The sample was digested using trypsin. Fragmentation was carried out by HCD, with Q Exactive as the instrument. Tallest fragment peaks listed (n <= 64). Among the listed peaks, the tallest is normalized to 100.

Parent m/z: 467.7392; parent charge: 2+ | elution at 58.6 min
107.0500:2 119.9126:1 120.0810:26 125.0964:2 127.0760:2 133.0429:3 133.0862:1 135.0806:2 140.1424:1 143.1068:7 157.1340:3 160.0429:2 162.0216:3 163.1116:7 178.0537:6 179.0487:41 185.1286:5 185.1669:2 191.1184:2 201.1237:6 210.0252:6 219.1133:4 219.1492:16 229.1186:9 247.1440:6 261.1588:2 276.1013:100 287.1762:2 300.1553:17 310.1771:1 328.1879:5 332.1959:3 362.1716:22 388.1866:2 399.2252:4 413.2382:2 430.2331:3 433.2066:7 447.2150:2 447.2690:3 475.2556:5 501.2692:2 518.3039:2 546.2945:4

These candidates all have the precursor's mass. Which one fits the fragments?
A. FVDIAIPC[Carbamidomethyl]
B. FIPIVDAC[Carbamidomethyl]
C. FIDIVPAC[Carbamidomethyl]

Answer: A (FVDIAIPC[Carbamidomethyl]).

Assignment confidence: firm, 99%
Peak annotations: [(276.1013, "y2"), (179.0487, "y1"), (120.0810, "F immonium"), (362.1716, "b3"), (300.1553, "internal DIA"), (219.1492, "a2"), (229.1186, "internal DI"), (247.1440, "b2"), (201.1237, "internal DI-CO"), (185.1286, "internal IA"), (475.2556, "b4"), (328.1879, "internal VDI"), (546.2945, "b5"), (399.2252, "internal VDIA"), (133.0429, "C(cam) immonium"), (157.1340, "internal IA-CO"), (413.2382, "internal DIAI")]